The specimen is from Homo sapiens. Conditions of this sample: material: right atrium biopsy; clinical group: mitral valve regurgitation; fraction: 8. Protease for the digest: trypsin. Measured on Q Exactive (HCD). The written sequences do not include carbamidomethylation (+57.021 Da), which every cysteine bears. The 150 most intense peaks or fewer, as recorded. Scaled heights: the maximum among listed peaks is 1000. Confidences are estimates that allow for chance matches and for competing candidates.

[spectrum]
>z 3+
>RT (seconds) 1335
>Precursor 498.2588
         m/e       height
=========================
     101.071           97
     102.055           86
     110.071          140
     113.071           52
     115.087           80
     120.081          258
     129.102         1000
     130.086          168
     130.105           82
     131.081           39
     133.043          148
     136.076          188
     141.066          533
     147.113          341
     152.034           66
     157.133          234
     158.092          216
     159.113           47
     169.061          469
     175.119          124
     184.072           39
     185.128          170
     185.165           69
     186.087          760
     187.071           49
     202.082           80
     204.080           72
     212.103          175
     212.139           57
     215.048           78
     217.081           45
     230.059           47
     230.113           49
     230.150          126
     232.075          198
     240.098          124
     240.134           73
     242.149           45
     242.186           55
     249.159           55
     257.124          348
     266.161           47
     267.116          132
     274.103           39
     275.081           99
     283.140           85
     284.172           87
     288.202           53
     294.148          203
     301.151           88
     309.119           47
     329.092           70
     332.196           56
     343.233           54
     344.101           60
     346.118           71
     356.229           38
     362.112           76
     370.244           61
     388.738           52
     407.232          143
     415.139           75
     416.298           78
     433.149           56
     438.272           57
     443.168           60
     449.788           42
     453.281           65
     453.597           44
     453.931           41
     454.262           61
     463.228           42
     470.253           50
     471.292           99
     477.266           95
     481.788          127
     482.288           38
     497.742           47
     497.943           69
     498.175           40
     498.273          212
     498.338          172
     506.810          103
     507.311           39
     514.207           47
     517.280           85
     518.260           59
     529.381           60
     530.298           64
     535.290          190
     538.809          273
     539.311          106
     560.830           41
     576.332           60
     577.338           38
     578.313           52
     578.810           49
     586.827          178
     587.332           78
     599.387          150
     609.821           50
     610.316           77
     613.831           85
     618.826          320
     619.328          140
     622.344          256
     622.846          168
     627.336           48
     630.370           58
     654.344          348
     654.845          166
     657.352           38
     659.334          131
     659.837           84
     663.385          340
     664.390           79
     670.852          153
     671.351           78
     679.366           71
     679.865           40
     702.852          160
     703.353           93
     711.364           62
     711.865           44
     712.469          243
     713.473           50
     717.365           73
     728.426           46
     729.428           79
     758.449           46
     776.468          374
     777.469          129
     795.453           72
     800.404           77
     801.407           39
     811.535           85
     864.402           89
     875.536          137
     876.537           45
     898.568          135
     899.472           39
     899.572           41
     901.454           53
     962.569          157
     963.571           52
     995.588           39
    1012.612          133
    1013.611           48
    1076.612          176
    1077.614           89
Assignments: y1 +K = 147.11; y2 +M[Oxidation] = 294.15; y3 +L = 407.23; y4 +Q = 535.29; y5 +K = 663.39; y5++ = 332.20; y6 +I = 776.47; y6++ = 388.74; y7 +V = 875.54; y7++ = 438.27; y8 +S = 962.57; y8++ = 481.79; y9 +N = 1076.61; y9++ = 538.81; y10++ +C = 618.83; y11++ +A = 654.34; y12++ +N = 711.36; b2 +AN = 186.09; b3 +A = 257.12; y1-H2O = 129.10; y1-NH3 = 130.09; y2-CH4SO = 230.15; y3-CH4SO = 343.23; y4-CH4SO = 471.29; y4-H2O = 517.28; y4-NH3 = 518.26; y5-CH4SO = 599.39; y6-CH4SO = 712.47; y7-CH4SO = 811.54; y8-CH4SO = 898.57; y8-CH4SO++ = 449.79; y9-CH4SO = 1012.61; y9-CH4SO++ = 506.81; y9-NH3++ = 530.30; y10-CH4SO++ = 586.83; y10-H2O++ = 609.82; y10-NH3++ = 610.32; y11-CH4SO++ = 622.34; y12-CH4SO++ = 679.37; y12-NH3++ = 702.85; b2-NH3 = 169.06; b3-NH3 = 240.10; a2 = 158.09; internal NS-H2O = 184.07; internal NS = 202.08; internal AC-CO = 204.08; internal AC = 232.08; internal QL = 242.15; internal IK = 242.19; internal CN = 275.08; internal NSV-H2O = 283.14; internal NSV = 301.15; internal CNS-H2O = 344.10; internal NAC = 346.12; internal CNS = 362.11; internal IKQ = 370.24; internal ACNS = 433.15; imm. Q = 101.07; imm. C(cam) = 133.04; y1-H2O isotope = 130.11; y8++ isotope = 482.29; y9-CH4SO++ isotope = 507.31; y9++ isotope = 539.31; y10-CH4SO++ isotope = 587.33; y10++ isotope = 619.33; y11-CH4SO++ isotope = 622.85; y11++ isotope = 654.85; y5 isotope = 664.39; y12-CH4SO++ isotope = 679.87; y12-NH3++ isotope = 703.35; y12++ isotope = 711.87; y6-CH4SO isotope = 713.47; y6 isotope = 777.47; y7 isotope = 876.54; y8-CH4SO isotope = 899.57; y8 isotope = 963.57; y9-CH4SO isotope = 1013.61; y9 isotope = 1077.61
First choice: ANACNSVIKQLM[Oxidation]K (99%)
Molecular formula: C61H109N19O20S2 | Intensity explained: 65% | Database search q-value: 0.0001 | Measured neutral mass: 1491.755 Da